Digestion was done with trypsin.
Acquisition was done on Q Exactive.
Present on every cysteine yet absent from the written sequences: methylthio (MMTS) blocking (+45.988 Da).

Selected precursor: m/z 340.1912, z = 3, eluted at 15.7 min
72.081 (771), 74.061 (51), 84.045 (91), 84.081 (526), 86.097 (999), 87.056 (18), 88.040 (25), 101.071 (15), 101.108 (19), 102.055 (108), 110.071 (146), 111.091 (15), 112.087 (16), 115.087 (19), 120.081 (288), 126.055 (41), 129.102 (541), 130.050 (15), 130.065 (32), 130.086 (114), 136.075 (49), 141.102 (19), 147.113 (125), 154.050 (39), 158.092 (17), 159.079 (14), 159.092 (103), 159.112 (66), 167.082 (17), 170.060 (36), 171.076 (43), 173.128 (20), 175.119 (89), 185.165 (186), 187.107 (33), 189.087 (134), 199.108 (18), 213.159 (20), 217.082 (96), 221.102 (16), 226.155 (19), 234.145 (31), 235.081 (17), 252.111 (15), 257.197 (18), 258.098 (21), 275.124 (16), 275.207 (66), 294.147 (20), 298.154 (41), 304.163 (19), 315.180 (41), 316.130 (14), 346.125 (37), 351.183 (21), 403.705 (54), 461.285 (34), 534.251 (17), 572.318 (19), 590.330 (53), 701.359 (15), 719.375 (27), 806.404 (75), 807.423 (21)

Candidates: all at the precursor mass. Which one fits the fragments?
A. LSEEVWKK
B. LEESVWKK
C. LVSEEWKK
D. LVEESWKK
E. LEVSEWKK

Result: C, LVSEEWKK.

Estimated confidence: 0.99
Assigned peaks: immonium L/I = 86.097, immonium V = 72.081, y(1)-H2O = 129.102, immonium K-NH3 = 84.081, a(2) = 185.165, int SE-CO = 189.087, y(1) = 147.113, y(1)-NH3 = 130.086, immonium E = 102.055, immonium W = 159.092, int SE = 217.082, immonium E-H2O = 84.045, y(6) = 806.404, y(2) = 275.207, int VS-CO = 159.112, y(6)^2+ = 403.705, y(4) = 590.330, y(1)^2+ = 74.061, int WK = 315.180, int SEE = 346.125, y(3) = 461.285, int VS = 187.107, y(5) = 719.375, y(5)-H2O^2+ = 351.183, b(2) = 213.159, y(4)-H2O = 572.318, immonium K = 101.108, y(2)-H2O = 257.197, y(5)-H2O = 701.359, int EW = 316.130